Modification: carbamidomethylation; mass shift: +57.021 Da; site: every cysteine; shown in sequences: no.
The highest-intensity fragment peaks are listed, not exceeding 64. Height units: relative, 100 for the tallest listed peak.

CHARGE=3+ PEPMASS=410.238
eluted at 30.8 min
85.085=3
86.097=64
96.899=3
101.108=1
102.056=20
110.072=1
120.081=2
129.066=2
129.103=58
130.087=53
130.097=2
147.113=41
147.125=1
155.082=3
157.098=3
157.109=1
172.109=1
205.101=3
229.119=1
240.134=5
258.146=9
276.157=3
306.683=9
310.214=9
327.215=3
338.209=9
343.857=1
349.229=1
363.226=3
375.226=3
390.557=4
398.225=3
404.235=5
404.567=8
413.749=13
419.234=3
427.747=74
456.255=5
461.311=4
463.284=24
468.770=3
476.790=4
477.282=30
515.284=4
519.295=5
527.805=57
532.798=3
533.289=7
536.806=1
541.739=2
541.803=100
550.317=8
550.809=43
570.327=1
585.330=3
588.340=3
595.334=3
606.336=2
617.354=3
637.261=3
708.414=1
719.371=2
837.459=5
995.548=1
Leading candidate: RAVERLEVEK
Confidence: 99%
Intensity explained: 76% | Protein match: Vigilin (Hdlbp, Q8VDJ3) | Order taken from the database: A2-V3
Interpreted peaks:
mz,ion
541.80,b9²⁺
427.75,b7²⁺
86.10,imm(L/I)
129.10,y1-H2O
527.81,y9-H2O²⁺
130.09,y1-NH3
147.11,y1
477.28,b8²⁺
102.06,imm(E)
306.68,b5²⁺
258.15,y2-H2O
404.57,p-NH3³⁺
533.29,b9-NH3²⁺
456.26,b4
404.24,p-H2O³⁺
837.46,b7-NH3
276.16,y2
327.22,b3
363.23,b6²⁺
419.23,b7-NH3²⁺
595.33,b5-NH3
468.77,b8-NH3²⁺
532.80,b9-H2O²⁺
375.23,y3
617.35,y5
536.81,y9²⁺
101.11,imm(K)
708.41,b6-NH3
229.12,int(VE)

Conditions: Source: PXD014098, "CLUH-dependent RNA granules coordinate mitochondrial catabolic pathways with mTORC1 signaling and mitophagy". This one is from Mus musculus. Sample conditions: material: primary hepatocytes; genotype: liver-specific Cluh knockout. The digest was prepared with trypsin. The instrument was Q Exactive, and the fragmentation method was HCD.